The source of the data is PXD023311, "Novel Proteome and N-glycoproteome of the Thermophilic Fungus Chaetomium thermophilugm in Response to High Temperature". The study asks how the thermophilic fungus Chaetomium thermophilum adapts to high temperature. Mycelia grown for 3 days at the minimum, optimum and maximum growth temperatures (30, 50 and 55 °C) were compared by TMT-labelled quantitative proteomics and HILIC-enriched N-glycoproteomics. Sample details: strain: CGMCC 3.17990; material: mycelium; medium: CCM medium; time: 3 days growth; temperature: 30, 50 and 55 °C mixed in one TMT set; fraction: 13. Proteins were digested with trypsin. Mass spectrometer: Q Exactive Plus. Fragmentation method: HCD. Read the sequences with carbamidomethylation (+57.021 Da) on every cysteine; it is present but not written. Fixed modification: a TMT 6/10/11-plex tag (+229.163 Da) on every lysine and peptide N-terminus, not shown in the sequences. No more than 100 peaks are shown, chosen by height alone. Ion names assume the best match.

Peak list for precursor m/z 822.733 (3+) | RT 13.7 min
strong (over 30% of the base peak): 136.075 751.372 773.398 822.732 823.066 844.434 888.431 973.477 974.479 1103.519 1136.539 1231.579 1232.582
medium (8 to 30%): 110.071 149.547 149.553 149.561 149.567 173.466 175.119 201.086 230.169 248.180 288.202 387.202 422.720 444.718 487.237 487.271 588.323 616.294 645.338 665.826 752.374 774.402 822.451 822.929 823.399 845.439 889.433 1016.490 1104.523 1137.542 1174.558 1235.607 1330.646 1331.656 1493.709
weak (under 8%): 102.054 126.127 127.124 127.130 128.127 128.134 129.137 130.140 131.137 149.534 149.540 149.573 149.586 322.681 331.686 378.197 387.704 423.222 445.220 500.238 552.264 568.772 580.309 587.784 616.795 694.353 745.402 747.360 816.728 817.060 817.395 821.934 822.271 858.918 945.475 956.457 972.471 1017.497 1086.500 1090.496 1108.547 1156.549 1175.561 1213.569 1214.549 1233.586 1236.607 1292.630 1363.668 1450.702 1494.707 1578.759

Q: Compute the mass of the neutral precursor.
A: It comes to 2465.177 Da, via (m/z − 1.00728) × 3.

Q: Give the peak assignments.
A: 102.054: imm. E, 110.071: imm. H, 126.127: reporter, 127.124: reporter, 127.130: reporter, 128.127: reporter, 128.134: reporter, 129.137: reporter, 130.140: reporter, 131.137: reporter, 136.075: imm. Y, 175.119: y1+, 201.086: int AE, 230.169: whole tag, 288.202: y2+, 444.718: y7++, 445.220: y7++ iso1, 487.271: b2+, 500.238: y8-NH3++, 552.264: y9++, 580.309: y4+, 587.784: y10++, 588.323: b3+, 616.294: y11++, 616.795: y11++ iso1, 645.338: b4+, 665.826: y12++, 694.353: y5+, 745.402: a5+, 747.360: y13++, 751.372: y6+, 752.374: y6+ iso1, 773.398: b5+, 774.402: b5+ iso1, 816.728: precursor-H2O+++, 817.060: precursor-H2O+++ iso1, 817.395: precursor-H2O+++ iso2, 822.732: precursor+++, 823.066: precursor+++ iso1, 823.399: precursor+++ iso2, 844.434: b6+, 845.439: b6+ iso1, 888.431: y7+, 889.433: y7+ iso1, 956.457: b7-NH3+, 973.477: b7+, 974.479: b7+ iso1, 1016.490: y8+, 1017.497: y8+ iso1, 1086.500: y9-NH3+, 1103.519: y9+, 1104.523: y9+ iso1, 1108.547: a8+, 1136.539: b8+, 1137.542: b8+ iso1, 1156.549: y10-H2O+, 1174.558: y10+, 1175.561: y10+ iso1, 1213.569: y11-H2O+, 1214.549: y11-NH3+, 1231.579: y11+, 1232.582: y11+ iso1, 1233.586: precursor++, 1235.607: b9+, 1236.607: b9+ iso1, 1292.630: b10+, 1330.646: y12+, 1331.656: y12+ iso1, 1363.668: b11+, 1450.702: b12+, 1493.709: y13+, 1494.707: y13+ iso1, 1578.759: b13+

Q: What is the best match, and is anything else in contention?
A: QETGQAEYVGASQHGNYEIR (secure)

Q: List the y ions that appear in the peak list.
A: y1, y2, y4, y5, y6, y7, y8, y9, y10, y11, y12 and y13.

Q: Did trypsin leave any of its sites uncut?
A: None were missed.